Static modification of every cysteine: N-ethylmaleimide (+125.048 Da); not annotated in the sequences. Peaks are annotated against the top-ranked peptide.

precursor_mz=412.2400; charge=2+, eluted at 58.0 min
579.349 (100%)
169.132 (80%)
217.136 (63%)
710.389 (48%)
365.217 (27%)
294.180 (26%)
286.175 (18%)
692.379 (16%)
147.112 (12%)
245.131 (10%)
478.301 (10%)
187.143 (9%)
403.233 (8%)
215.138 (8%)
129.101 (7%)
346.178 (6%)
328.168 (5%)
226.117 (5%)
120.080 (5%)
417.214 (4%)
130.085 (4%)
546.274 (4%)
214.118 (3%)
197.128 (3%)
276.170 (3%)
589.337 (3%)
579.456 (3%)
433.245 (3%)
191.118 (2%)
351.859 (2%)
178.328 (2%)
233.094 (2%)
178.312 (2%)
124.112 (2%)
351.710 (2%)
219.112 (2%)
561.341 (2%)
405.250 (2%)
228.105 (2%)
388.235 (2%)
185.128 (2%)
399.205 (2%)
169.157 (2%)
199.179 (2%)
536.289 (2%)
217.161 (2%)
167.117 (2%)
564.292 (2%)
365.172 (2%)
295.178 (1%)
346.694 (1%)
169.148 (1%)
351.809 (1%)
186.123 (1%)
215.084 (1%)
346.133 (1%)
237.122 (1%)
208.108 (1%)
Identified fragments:
147.112: y_1
294.180: y_2
365.217: y_3
478.301: y_4
579.349: y_5
710.389: y_6
245.131: b_2
346.178: b_3
129.101: y_1-H2O
130.085: y_1-NH3
276.170: y_2-H2O
561.341: y_5-H2O
692.379: y_6-H2O
346.694: y_6-H2O^2+
328.168: b_3-H2O
217.136: a_2
403.233: prec-H2O^2+
185.128: internal-IA
187.143: internal-TI-CO
191.118: internal-AF-CO
197.128: internal-TI-H2O
215.084: internal-MT-H2O
215.138: internal-TI
219.112: internal-AF
233.094: internal-MT
286.175: internal-TIA
417.214: internal-MTIA
433.245: internal-TIAF
120.080: immonium F
Suggested sequence: LMTIAFK
Assignment confidence: high, 99%
Lower-ranked matches: none
Modified residues: none
Chemical formula: C39H66N8O9S
Calculated monoisotopic mass: 822.4673 Da
Error: -2.3 ppm
Explained intensity: 75%
Order not fixed by the main ion series: none

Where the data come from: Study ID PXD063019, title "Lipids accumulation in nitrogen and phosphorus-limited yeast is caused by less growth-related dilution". The study covers Yarrowia lipolytica and Rhodotorula toruloides. The sample: strain: IFO0880; material: cells; method: label-free data-dependent acquisition, Orbitrap Fusion Lumos. For digestion, trypsin was used. Fragmentation: HCD.